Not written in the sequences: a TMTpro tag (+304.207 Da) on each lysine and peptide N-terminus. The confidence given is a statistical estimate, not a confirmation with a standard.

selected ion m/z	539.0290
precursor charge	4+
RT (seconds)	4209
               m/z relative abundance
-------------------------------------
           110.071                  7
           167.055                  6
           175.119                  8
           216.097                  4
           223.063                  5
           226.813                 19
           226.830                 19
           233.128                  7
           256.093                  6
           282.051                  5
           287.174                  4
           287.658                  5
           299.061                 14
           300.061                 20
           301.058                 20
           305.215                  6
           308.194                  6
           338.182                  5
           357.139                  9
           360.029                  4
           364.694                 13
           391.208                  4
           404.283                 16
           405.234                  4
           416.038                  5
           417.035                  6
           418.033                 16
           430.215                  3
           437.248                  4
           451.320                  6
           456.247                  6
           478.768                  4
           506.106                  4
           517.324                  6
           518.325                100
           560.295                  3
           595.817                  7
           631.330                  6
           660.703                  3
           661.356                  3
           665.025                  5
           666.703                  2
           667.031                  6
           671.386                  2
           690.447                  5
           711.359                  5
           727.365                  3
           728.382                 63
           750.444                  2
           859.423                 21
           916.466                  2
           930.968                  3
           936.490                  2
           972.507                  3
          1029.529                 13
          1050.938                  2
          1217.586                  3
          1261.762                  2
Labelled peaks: H immonium (110.07), y1+ (175.12), internal-SAG (216.10), y4++ (287.66), cleaved tag (305.22), y2+ (338.18), y6++ (364.69), internal-PGHV (391.21), b1+ (404.28), y7++ (430.22), y3+ (437.25), b2+ (518.33), y5+ (631.33), y6-NH3+ (711.36), y6+ (728.38), y7+ (859.42), y8+ (972.51), y9+ (1029.53), y11+ (1217.59)
Best candidate: VNPYSAGMGLMPGHVYR (very high, 99%)
Molecular formula: C90[13C]7H150N24[15N]2O25S2
Matched intensity: 53%
Bond coverage: 12 of 16
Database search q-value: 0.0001

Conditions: Proteins were cut into peptides with trypsin. Run on Orbitrap Fusion Lumos.